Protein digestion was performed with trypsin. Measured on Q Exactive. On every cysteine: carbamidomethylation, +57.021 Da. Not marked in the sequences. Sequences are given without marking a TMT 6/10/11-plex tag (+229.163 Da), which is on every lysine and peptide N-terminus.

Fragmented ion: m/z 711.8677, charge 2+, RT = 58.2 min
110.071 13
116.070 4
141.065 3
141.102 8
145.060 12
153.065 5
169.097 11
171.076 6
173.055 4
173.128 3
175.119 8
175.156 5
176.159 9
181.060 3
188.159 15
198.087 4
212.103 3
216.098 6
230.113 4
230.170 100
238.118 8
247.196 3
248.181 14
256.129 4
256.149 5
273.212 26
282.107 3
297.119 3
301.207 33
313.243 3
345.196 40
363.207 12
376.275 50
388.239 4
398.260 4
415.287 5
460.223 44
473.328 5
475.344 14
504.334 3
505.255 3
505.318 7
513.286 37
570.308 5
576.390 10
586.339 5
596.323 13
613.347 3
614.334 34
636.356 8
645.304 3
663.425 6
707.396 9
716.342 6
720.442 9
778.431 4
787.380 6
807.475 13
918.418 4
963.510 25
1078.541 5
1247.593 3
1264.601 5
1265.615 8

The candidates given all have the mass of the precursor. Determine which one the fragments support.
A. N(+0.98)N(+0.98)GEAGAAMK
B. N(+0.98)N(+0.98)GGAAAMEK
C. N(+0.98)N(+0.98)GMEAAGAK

B, which is N(+0.98)N(+0.98)GGAAAMEK.

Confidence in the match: 99%
Peaks accounted for: 376.275 y1 +K, 505.318 y2 +E, 636.356 y3 +M, 707.396 y4 +A, 778.431 y5 +A, 963.510 y8 +GGA, 1078.541 y9 +N(+0.98), 345.196 b1 +N(+0.98), 460.223 b2 +N(+0.98), 645.304 b5 +GGA, 716.342 b6 +A, 787.380 b7 +A, 918.418 b8 +M, 230.170 intact tag